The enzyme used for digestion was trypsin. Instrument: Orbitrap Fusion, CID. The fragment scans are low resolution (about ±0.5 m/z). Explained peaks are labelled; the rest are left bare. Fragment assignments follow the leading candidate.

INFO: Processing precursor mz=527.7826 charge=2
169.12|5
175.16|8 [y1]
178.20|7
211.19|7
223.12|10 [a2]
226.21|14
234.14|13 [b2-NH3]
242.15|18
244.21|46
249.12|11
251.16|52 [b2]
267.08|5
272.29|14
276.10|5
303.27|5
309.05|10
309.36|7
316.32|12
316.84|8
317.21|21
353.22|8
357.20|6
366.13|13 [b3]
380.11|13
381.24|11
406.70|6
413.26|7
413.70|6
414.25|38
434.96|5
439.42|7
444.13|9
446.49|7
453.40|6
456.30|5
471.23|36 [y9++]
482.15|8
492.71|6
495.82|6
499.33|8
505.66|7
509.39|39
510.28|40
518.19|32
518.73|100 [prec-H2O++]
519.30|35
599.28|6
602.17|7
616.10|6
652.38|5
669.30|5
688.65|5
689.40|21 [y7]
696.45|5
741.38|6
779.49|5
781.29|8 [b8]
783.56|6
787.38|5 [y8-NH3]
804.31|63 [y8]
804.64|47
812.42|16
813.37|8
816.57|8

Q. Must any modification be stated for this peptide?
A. The answer is no.

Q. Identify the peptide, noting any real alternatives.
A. LHDSSGLAVR
Posterior probability: 99%

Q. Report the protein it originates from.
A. RCC1-like domain-containing protein (AB1Y20_015589, A0AB34K190), residues 368 to 377.

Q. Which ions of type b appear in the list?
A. b2, b3 and b8.

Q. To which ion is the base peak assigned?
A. Ion: prec-H2O++. m/z: 518.73. Corresponds to the whole peptide after loss of water.

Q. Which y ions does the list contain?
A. y1, y7, y8 and y9.